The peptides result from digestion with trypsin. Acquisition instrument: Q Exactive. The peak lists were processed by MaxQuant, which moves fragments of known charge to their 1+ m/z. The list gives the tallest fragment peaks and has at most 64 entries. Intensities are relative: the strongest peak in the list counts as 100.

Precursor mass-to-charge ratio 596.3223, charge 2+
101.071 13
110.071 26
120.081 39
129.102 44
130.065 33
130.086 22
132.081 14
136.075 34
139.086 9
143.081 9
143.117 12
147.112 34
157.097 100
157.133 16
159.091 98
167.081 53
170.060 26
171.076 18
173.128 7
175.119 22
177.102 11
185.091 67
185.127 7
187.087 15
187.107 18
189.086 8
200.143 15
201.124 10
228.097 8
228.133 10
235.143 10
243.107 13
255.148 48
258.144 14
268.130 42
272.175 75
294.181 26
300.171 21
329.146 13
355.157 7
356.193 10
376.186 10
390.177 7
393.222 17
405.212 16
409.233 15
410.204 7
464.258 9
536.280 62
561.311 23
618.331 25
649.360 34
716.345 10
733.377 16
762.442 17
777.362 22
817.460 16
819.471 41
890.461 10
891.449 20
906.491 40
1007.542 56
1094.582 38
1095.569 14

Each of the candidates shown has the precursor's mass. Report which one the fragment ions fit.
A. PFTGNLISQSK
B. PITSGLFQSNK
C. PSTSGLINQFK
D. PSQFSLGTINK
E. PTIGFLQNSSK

PSTSGLINQFK, listed as C. The b and y ions that match come to 2 for A, 2 for B, 10 for C, 4 for D and 2 for E.

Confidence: 99%
Ions assigned: imm. Q at 101.071, imm. F at 120.081, y1-H2O at 129.102, y1-NH3 at 130.086, y1 at 147.112, a2 at 157.097, b2-H2O at 167.081, internal-ST-H2O at 171.076, b2 at 185.091, internal-ST at 189.086, internal-IN at 228.133, internal-NQ at 243.107, a3 at 258.144, b3-H2O at 268.130, y2 at 294.181, b4-H2O at 355.157, internal-INQ at 356.193, internal-NQF at 390.177, y3-NH3 at 405.212, y4 at 536.280, y5 at 649.360, y6 at 762.442, y7 at 819.471, y8 at 906.491, y9 at 1007.542, y10 at 1094.582